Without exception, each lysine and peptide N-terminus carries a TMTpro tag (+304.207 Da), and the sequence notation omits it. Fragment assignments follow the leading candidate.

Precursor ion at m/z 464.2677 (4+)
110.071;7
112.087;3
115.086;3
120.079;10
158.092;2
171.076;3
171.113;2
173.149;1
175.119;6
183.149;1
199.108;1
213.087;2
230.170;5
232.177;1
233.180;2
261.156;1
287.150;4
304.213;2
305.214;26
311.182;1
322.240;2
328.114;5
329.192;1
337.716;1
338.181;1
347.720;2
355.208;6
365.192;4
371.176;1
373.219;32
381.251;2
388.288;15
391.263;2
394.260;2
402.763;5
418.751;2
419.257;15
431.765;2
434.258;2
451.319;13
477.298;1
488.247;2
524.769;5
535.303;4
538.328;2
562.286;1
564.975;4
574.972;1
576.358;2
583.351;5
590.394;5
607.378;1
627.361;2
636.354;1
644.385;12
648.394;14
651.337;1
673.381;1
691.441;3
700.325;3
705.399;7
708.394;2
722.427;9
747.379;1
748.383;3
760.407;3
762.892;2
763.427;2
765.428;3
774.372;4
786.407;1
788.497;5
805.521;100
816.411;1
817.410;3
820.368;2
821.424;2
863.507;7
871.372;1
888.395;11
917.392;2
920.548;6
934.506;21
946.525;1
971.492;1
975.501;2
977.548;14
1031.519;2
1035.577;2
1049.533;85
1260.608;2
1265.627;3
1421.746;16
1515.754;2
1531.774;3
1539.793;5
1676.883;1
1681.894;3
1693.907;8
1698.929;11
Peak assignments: 451.319 [y1 +K], 304.213 [y2 2+ +R], 805.521 [y4 +PT], 920.548 [y5 +D], 1035.577 [y6 +D], 419.257 [b1 +N], 722.427 [b3 +FR], 934.506 [b5 +PD], 1049.533 [b6 +D], 590.394 [y2-NH3], 691.441 [y3-NH3], 788.497 [y4-NH3], 394.260 [y4-H2O 2+], 636.354 [y8-NH3 2+], 705.399 [b3-NH3], 1031.519 [b6-H2O], 391.263 [a1], 538.328 [a2], 171.113 [internal PT-CO], 199.108 [internal PT], 213.087 [internal PD], 328.114 [internal PDD], 355.208 [internal PTR], 112.087 [R-NH3 immonium], 120.079 [F immonium], 305.214 [tag ion]
Leading candidate: NFRPDDPTRK
Estimated confidence: confident
Calculated mass: 1853.0405 Da
Precursor mass error: +0.7 ppm
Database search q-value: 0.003
Source protein: Dynamin-2 (Dnm2, P39054)
Protein positions: 316-325
Observed mass: 1853.042 Da

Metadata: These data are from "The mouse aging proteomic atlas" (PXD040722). Source organism: Mus musculus. Conditions of this sample: strain: C57BL/6J; genotype: wild type; mixed in run: ages 6, 15, 24 and 30 months. Digested with trypsin. Note that the instrument was Orbitrap Fusion Lumos.